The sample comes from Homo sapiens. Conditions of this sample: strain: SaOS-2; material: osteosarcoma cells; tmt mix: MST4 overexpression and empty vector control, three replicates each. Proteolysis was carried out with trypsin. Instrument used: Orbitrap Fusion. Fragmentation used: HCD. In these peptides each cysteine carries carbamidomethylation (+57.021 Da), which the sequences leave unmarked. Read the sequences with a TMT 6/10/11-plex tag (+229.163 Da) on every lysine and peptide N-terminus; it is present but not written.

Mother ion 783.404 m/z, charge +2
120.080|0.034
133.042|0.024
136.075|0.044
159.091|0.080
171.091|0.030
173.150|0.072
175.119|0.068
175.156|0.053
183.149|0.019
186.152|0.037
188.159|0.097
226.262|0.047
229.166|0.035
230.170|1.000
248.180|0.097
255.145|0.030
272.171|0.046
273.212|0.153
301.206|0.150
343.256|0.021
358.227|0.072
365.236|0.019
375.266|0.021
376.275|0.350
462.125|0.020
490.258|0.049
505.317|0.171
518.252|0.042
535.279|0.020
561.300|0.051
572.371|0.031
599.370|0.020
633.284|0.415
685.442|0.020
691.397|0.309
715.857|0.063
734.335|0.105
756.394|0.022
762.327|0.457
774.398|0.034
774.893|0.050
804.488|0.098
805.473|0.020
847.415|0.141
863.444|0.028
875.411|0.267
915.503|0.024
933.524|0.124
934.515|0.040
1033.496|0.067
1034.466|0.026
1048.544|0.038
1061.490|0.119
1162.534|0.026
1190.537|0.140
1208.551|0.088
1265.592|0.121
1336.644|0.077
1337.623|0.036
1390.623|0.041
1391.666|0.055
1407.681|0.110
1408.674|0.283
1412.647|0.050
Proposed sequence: AGCDEIWEK [confident]
Elemental formula: C63[13C]8H110N14[15N]2O21S
Calculated monoisotopic mass: 1564.7961 Da
Bonds covered: 8 of 8
Precursor neutral mass: 1564.793 Da
Residues whose order the peaks leave open: none
Fragment assignments:
120.080|0.034 ?
133.042|0.024 imm(C(cam))
136.075|0.044 ?
159.091|0.080 imm(W)
171.091|0.030 ?
173.150|0.072 ?
175.119|0.068 ?
175.156|0.053 ?
183.149|0.019 ?
186.152|0.037 ?
188.159|0.097 ?
226.262|0.047 ?
229.166|0.035 ?
230.170|1.000 cleaved tag
248.180|0.097 ?
255.145|0.030 ?
272.171|0.046 ?
273.212|0.153 a1
301.206|0.150 b1
343.256|0.021 ?
358.227|0.072 b2
365.236|0.019 ?
375.266|0.021 ?
376.275|0.350 y1
462.125|0.020 internal-GCDE
490.258|0.049 a3
505.317|0.171 y2
518.252|0.042 b3
535.279|0.020 ?
561.300|0.051 ?
572.371|0.031 ?
599.370|0.020 ?
633.284|0.415 b4
685.442|0.020 ?
691.397|0.309 y3
715.857|0.063 ?
734.335|0.105 a5
756.394|0.022 ?
762.327|0.457 b5
774.398|0.034 precursor-18^2
774.893|0.050 precursor-17^2
804.488|0.098 y4
805.473|0.020 ?
847.415|0.141 a6
863.444|0.028 ?
875.411|0.267 b6
915.503|0.024 y5-18
933.524|0.124 y5
934.515|0.040 ?
1033.496|0.067 a7
1034.466|0.026 ?
1048.544|0.038 y6
1061.490|0.119 b7
1162.534|0.026 a8
1190.537|0.140 b8
1208.551|0.088 ?
1265.592|0.121 y8
1336.644|0.077 ?
1337.623|0.036 ?
1390.623|0.041 ?
1391.666|0.055 ?
1407.681|0.110 ?
1408.674|0.283 ?
1412.647|0.050 ?